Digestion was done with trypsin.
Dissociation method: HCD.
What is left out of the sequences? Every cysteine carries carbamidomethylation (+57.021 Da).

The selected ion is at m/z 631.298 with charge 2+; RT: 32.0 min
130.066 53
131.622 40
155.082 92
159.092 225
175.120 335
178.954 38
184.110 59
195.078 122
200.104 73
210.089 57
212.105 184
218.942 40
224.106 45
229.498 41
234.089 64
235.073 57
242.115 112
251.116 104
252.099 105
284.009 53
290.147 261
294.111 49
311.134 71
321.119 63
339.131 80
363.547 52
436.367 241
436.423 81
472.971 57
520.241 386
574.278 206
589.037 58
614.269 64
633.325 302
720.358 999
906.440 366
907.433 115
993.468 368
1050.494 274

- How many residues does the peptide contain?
  Number of residues: 11.

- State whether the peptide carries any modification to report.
  The answer is no.

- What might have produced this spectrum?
  NPGSWSLTEDR, 0.99

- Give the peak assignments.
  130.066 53 unknown
131.622 40 unknown
155.082 92 int(PG)
159.092 225 immonium W
175.120 335 y1
178.954 38 unknown
184.110 59 a2
195.078 122 b2-NH3
200.104 73 unknown
210.089 57 unknown
212.105 184 b2
218.942 40 unknown
224.106 45 int(PGS-H2O)
229.498 41 unknown
234.089 64 unknown
235.073 57 unknown
242.115 112 int(PGS)
251.116 104 b3-H2O
252.099 105 b3-NH3
284.009 53 unknown
290.147 261 y2
294.111 49 unknown
311.134 71 unknown
321.119 63 unknown
339.131 80 b4-NH3
363.547 52 unknown
436.367 241 unknown
436.423 81 unknown
472.971 57 unknown
520.241 386 y4
574.278 206 y10++
589.037 58 unknown
614.269 64 unknown
633.325 302 y5
720.358 999 y6
906.440 366 y7
907.433 115 unknown
993.468 368 y8
1050.494 274 y9

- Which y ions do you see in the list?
  y1, y2, y4, y5, y6, y7, y8, y9 and y10.